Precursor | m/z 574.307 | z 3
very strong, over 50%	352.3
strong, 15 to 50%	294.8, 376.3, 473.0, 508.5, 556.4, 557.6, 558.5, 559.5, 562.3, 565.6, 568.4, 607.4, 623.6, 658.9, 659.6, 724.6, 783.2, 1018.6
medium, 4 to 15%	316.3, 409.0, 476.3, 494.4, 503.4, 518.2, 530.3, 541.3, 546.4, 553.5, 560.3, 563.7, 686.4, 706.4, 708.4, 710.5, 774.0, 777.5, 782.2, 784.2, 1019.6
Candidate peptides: unknown
Observed mass: 1719.899 Da

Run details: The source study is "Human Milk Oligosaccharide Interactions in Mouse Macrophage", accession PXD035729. Species of origin: Mus musculus. Enzyme: trypsin. Spectra were acquired by CID fragmentation. Fragments were measured at unit resolution, so match them within 0.5 m/z.